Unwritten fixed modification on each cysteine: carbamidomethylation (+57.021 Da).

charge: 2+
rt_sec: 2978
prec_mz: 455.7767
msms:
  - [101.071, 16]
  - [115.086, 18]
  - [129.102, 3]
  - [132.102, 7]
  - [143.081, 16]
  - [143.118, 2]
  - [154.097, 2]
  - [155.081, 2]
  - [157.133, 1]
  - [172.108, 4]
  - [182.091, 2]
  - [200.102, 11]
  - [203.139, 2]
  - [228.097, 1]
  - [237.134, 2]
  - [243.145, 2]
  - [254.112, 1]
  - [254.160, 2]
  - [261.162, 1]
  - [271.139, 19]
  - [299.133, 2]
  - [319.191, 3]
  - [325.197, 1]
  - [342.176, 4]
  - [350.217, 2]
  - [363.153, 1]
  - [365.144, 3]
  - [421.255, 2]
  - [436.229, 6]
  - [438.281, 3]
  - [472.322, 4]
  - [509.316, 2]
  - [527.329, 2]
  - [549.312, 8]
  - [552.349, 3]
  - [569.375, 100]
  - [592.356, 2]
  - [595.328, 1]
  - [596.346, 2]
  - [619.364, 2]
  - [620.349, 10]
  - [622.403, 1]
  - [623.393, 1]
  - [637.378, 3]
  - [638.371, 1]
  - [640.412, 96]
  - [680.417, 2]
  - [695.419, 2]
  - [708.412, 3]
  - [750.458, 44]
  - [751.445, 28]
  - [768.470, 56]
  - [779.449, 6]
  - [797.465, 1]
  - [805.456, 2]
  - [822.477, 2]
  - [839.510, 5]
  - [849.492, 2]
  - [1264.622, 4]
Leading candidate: AAQAPRLAL (firm, 99%)
Modified residues: none | Theoretical neutral mass: 909.5396 Da | Precursor error: -0.8 ppm | Intensity explained: 77% | Cleavages seen: 8 of 8 | From protein: Rho guanine nucleotide exchange factor 40 (ARHGEF40, Q8TER5) | Residues: 113-121 | Precursor neutral mass: 909.539 Da
Annotation: {"y5": 569.375, "y6": 640.412, "y7": 768.470, "y7-NH3": 751.445, "b3": 271.139, "a2": 115.086, "b2": 143.081, "imm Q": 101.071, "internal AQ": 200.102, "y1": 132.102, "b8": 779.449, "y8": 839.510, "internal AQ-CO": 172.108, "b4": 342.176, "y4": 472.322, "y5-NH3": 552.349, "b7": 708.412, "internal APRL": 438.281, "y8-NH3": 822.477, "y2": 203.139, "a7": 680.417, "internal PR": 254.160, "a3": 243.145, "b6": 595.328, "b3-NH3": 254.112, "internal APR": 325.197}

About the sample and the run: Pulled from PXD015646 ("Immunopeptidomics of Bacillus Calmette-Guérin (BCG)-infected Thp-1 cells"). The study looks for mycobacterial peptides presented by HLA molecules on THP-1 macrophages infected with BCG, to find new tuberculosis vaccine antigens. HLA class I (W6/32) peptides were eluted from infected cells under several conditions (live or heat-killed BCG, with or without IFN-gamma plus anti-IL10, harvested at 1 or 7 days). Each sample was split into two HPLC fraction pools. The sample: organism: Homo sapiens infected with Mycobacterium bovis BCG; strain: THP-1; material: macrophage-like cells (PMA-differentiated); treatment: infection with BCG-GFP; extract: HLA class I-bound peptides (W6/32 immunoprecipitation); fraction: pooled odd HPLC fractions. Digestion: none; peptides measured without protease treatment. Instrument: Orbitrap Fusion Lumos.